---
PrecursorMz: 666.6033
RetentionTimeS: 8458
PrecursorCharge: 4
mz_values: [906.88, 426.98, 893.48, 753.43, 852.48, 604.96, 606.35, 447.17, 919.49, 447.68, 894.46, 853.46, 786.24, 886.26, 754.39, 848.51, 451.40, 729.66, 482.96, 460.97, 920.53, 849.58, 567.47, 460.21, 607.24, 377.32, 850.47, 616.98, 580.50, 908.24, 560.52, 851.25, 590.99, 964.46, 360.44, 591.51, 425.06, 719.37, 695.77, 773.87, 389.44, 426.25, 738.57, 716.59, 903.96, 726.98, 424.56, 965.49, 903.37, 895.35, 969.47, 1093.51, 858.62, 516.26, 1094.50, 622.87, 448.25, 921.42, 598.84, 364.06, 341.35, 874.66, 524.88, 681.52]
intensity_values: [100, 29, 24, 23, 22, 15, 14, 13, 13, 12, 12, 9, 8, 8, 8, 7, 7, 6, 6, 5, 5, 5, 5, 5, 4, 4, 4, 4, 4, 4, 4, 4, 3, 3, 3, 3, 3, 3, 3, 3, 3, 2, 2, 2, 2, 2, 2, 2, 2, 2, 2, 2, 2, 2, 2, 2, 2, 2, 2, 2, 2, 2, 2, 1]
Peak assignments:
- 389.44: y3
- 426.98: b5^2
- 447.17: y7^2
- 606.35: b3
- 607.24: b3 iso1
- 726.98: y12^2
- 753.43: b4
- 754.39: b4 iso1
- 786.24: b11^2
- 852.48: b5
- 853.46: b5 iso1
- 886.26: b13^2
- 893.48: y7
- 894.46: y7 iso1
- 906.88: y15^2
- 964.46: y8
- 965.49: y8 iso1
Likeliest peptide: (tmtpro)-TAEFVPYVVFIEAPDYETLR
Assignment confidence: firm, 99%
Calculated mass: 2662.3855 Da
Mass error: -0.5 ppm
Bond coverage: 8 of 19

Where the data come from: The sample under study is from Mus musculus. The proteins underwent trypsin digestion. MS2 spectra: CID, acquired on Orbitrap Eclipse. Fragment tolerance: 0.5 m/z.